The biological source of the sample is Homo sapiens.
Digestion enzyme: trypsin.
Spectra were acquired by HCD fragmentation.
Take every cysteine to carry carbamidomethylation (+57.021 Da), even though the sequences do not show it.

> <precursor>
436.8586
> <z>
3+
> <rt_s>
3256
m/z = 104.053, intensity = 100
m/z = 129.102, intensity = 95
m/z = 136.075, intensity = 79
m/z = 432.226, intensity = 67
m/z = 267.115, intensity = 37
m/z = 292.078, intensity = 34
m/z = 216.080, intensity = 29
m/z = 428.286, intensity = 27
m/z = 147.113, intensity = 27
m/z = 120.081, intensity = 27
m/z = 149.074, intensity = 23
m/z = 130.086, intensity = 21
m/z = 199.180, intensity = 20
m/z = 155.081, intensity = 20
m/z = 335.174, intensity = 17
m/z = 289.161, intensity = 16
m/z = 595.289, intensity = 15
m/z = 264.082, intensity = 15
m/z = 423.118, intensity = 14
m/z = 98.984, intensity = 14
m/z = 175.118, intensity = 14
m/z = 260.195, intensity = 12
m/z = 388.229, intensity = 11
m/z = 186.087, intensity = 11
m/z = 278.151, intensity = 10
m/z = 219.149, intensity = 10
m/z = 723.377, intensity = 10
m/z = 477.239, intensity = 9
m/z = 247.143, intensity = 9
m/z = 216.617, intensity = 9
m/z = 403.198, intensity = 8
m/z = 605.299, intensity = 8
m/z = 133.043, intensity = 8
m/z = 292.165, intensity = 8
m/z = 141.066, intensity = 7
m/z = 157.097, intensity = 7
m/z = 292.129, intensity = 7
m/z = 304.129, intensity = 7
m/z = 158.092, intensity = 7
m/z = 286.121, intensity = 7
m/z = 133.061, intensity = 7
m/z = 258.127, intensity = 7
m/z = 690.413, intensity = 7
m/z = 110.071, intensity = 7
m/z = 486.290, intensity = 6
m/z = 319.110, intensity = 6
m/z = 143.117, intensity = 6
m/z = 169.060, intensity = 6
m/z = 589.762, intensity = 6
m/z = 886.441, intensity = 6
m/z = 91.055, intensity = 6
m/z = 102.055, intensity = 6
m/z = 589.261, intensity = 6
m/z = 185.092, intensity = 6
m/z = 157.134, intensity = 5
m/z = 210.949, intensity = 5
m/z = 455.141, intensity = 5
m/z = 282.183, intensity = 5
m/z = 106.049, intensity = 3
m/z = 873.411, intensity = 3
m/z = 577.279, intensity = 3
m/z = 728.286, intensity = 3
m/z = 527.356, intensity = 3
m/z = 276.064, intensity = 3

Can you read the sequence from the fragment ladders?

The precursor m/z of 436.8586 at charge 3+ translates to a neutral mass of 1307.554 Da.

With water plus a proton (19.018) as the starting point, the y ladder from the C-terminus reads:
y1 147.113: +128.095 = K
y2 278.151: +131.038 = M
y3 335.174: +57.023 = G
y4 432.226: +97.052 = P
y5 595.289: +163.063 = Y
y6 723.377: +128.088 = K
y7 886.441: +163.064 = Y
Intact peptide (MH+) less the final y ion: 422.12 = a gap that this step does not resolve

The b ions, taken from the N-terminus, build up from a proton (1.007):
b2 292.078: +291.071 = a mass that would fit C(+57.02) + M
b3 423.118: +131.040 = M

These singly charged ions give only part of the sequence: [291.071]MYKYPGMK.

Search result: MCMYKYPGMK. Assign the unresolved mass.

MC[Carbamidomethyl] weighs 291.071, for the gap of 291.071.
Calculated mass 1307.553 Da; observed 1307.554 Da.

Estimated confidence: 99%
Marked peaks:
y1 147.113
y2 278.151
y3 335.174
y4 432.226
y4(2+) 216.617
y5 595.289
y6 723.377
y7 886.441
y9(2+) 589.261
b2 292.078
b3 423.118
y1-H2O 129.102
y1-NH3 130.086
a2 264.082
int(PG) 155.081
int(PGM) 286.121
int(YK) 292.165
int(CMY) 455.141
imm M 104.053
imm C(cam) 133.043
imm Y 136.075
y9(2+) iso1 589.762